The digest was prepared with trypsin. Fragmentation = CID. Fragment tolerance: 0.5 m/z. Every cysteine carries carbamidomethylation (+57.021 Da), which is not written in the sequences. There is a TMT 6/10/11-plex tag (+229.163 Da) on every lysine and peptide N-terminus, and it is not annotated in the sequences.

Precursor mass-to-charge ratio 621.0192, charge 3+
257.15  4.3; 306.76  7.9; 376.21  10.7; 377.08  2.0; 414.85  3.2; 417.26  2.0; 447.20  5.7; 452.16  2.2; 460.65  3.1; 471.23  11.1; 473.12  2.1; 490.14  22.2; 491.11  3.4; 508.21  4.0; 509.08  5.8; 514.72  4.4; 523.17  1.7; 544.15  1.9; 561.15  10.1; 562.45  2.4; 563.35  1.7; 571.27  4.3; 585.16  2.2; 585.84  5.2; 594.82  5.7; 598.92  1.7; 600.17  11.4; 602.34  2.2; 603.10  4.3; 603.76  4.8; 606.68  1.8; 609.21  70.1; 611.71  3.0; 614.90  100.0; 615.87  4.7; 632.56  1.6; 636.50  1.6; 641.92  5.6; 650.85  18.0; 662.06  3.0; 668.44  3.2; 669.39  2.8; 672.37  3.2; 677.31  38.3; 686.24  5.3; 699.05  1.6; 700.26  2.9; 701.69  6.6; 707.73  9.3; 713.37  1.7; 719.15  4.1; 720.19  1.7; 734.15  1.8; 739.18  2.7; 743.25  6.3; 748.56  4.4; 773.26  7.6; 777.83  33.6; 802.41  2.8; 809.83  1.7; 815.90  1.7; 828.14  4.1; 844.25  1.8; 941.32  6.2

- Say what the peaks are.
  376.21 is y1 | 490.14 is y2 | 561.15 is y3 | 719.15 is y5 | 417.26 is y6++ | 460.65 is y7++ | 941.32 is b6 | 471.23 is b6++ | 600.17 is b9++ | 650.85 is b10++ | 585.16 is b3-NH3 | 677.31 is b11-H2O++ | 614.90 is precursor-H2O+++ | 377.08 is y1 iso1 | 491.11 is y2 iso1 | 720.19 is y5 iso1

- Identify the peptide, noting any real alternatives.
  NEELLLSNGTANK (0.99)

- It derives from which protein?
  CUGBP Elav-like family member 2 (Celf2, Q9Z0H4), residues 12 to 24.

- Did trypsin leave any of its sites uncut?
  Zero missed sites.